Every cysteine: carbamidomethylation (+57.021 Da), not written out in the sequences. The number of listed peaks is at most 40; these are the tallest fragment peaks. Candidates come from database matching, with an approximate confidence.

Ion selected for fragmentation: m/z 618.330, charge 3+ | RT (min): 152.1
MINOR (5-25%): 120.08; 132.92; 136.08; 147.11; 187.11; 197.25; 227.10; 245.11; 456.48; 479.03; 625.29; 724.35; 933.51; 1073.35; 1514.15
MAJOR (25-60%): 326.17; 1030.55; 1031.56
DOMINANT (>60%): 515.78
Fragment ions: {"147.11": "y1", "933.51": "y8", "1030.55": "y9", "515.78": "y9^2", "187.11": "b2", "625.29": "b6", "724.35": "b7", "227.10": "int. PE", "326.17": "int. PEV", "136.08": "Imm-Y", "1031.56": "y9+i"}
Candidates: {"VSPDPEVVPPNVLEYAK": "fairly confident"}
Modifications: none
Protein match: Chlorophyll a-b binding protein, chloroplastic (LOC112286823, A9TED6)
Position in protein: 41-57
Residues the ladder does not order: V1-S2, P3-E6, P10-A16

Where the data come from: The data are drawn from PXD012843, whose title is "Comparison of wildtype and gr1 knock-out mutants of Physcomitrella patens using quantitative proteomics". The sample originates from Physcomitrium patens. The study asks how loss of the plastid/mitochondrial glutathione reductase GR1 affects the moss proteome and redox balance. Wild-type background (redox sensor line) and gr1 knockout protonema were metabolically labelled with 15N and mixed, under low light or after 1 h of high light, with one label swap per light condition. Conditions of this sample: material: protonema; treatment: low light; mixed genotypes: wild type background (plastid roGFP2 sensor line) and gr1 knockout. Proteolysis: trypsin. Instrument: Q Exactive, HCD.